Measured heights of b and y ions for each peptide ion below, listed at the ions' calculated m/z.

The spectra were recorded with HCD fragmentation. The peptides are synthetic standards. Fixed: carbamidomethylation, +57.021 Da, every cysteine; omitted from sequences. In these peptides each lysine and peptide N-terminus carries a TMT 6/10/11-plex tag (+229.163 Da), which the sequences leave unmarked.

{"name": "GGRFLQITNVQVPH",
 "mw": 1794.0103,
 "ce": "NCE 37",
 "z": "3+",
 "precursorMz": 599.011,
 "ms2": [[156.077, 75, "y1"], [250.661, 1, "b3²⁺"], [253.130, 89, "y2"], [352.198, 3, "y3"], [380.737, 1, "b5²⁺"], [444.766, 8, "b6²⁺"], [501.308, 8, "b7²⁺"], [551.832, 13, "b8²⁺"], [608.854, 100, "b9²⁺"], [658.388, 46, "b10²⁺"], [722.417, 62, "b11²⁺"], [771.951, 4, "b12²⁺"], [888.525, 2, "b6"], [1001.609, 1, "b7"], [1102.657, 1, "b8"], [1216.700, 4, "b9"], [1315.768, 3, "b10"], [1443.827, 1, "b11"]]}

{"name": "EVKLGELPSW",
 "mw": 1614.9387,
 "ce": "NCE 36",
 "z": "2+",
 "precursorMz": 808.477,
 "ms2": [[205.097, 5, "y1"], [292.129, 15, "y2"], [359.213, 9, "b1"], [389.182, 19, "y3"], [458.281, 5, "b2"], [493.326, 11, "b5²⁺"], [502.266, 2, "y4"], [557.847, 100, "b6²⁺"], [614.389, 42, "b7²⁺"], [662.916, 7, "b8²⁺"], [706.432, 10, "b9²⁺"], [815.539, 9, "b3"], [928.623, 6, "b4"], [985.645, 7, "b5"], [1114.687, 34, "b6"], [1158.672, 2, "y8"], [1227.771, 13, "b7"], [1257.740, 2, "y9"]]}

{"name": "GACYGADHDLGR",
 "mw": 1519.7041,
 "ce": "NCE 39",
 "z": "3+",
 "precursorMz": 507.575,
 "ms2": [[175.119, 18, "y1"], [232.140, 13, "y2"], [287.192, 7, "b1"], [299.159, 53, "y5²⁺"], [345.224, 77, "y3"], [356.672, 17, "y6²⁺"], [358.229, 37, "b2"], [392.191, 8, "y7²⁺"], [420.702, 10, "y8²⁺"], [460.251, 63, "y4"], [502.233, 7, "y9²⁺"], [518.259, 100, "b3"], [531.237, 6, "b8²⁺"], [582.249, 2, "y10²⁺"], [588.751, 13, "b9²⁺"], [597.310, 50, "y5"], [673.803, 2, "b11²⁺"], [681.323, 11, "b4"], [712.337, 22, "y6"], [738.344, 33, "b5"], [783.374, 10, "y7"], [809.381, 8, "b6"], [840.396, 19, "y8"], [924.408, 21, "b7"], [1003.459, 4, "y9"]]}

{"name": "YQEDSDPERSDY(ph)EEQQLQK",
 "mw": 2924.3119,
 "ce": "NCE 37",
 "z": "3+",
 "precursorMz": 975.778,
 "ms2": [[376.276, 28, "y1"], [393.234, 16, "b1"], [504.334, 20, "y2"], [521.292, 10, "b2"], [617.418, 13, "y3"], [650.335, 7, "b3"], [675.312, 5, "b9²⁺"], [718.828, 1, "b10²⁺"], [745.477, 8, "y4"], [765.362, 30, "b4"], [776.342, 13, "b11²⁺"], [852.394, 4, "b5"], [866.909, 5, "y11²⁺"], [873.536, 7, "y5"], [897.857, 2, "b12²⁺"], [967.421, 100, "b6"], [979.957, 55, "y13²⁺"], [1002.578, 5, "y6"], [1026.899, 1, "b14²⁺"], [1080.986, 6, "y15²⁺"], [1090.928, 1, "b15²⁺"], [1131.621, 3, "y7"], [1154.958, 3, "b16²⁺"], [1193.516, 4, "b8"], [1211.500, 2, "b17²⁺"], [1374.650, 5, "y8"], [1489.677, 2, "y9"], [1576.709, 2, "y10"]]}

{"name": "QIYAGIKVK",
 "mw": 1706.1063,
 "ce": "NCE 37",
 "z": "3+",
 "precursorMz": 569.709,
 "ms2": [[358.229, 97, "b1"], [376.276, 63, "y1"], [416.805, 23, "y3²⁺"], [471.313, 53, "b2"], [473.347, 10, "y4²⁺"], [475.344, 36, "y2"], [501.857, 34, "y5²⁺"], [537.376, 39, "y6²⁺"], [616.892, 35, "b7²⁺"], [618.908, 89, "y7²⁺"], [634.376, 31, "b3"], [666.426, 15, "b8²⁺"], [675.450, 100, "y8²⁺"], [705.413, 19, "b4"], [762.435, 25, "b5"], [832.602, 21, "y3"], [875.519, 13, "b6"], [1002.708, 12, "y5"], [1073.745, 14, "y6"], [1236.808, 10, "y7"]]}

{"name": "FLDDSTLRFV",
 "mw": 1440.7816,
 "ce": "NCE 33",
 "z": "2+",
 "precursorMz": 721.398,
 "ms2": [[265.155, 16, "y2"], [377.239, 28, "b1"], [421.256, 5, "y3"], [490.323, 13, "b2"], [534.340, 4, "y4"], [589.324, 65, "b8²⁺"], [605.350, 61, "b3"], [635.388, 2, "y5"], [662.859, 16, "b9²⁺"], [720.377, 87, "b4"], [722.420, 100, "y6"], [807.409, 7, "b5"], [837.446, 47, "y7"], [908.456, 23, "b6"], [952.473, 12, "y8"], [1021.540, 9, "b7"], [1065.557, 17, "y9"]]}

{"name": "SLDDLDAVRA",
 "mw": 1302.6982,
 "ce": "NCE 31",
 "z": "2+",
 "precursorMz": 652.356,
 "ms2": [[246.156, 6, "y2"], [317.202, 12, "b1"], [345.224, 12, "y3"], [416.262, 100, "y4"], [430.286, 7, "b2"], [545.313, 37, "b3"], [607.833, 27, "b9²⁺"], [644.373, 65, "y6"], [660.340, 70, "b4"], [759.400, 28, "y7"], [773.424, 7, "b5"], [874.427, 10, "y8"], [888.451, 82, "b6"], [959.488, 20, "b7"], [987.511, 7, "y9"], [1058.557, 8, "b8"]]}

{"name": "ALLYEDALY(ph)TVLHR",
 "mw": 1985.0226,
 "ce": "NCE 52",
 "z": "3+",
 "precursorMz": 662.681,
 "ms2": [[175.119, 37, "y1"], [301.207, 74, "b1"], [312.178, 15, "y2"], [414.291, 100, "b2"], [425.262, 11, "y3"], [524.330, 6, "y4"], [527.375, 68, "b3"], [625.378, 9, "y5"], [690.439, 15, "b4"], [819.481, 4, "b5"], [868.408, 4, "y6"], [934.508, 12, "b6"], [1005.545, 2, "b7"]]}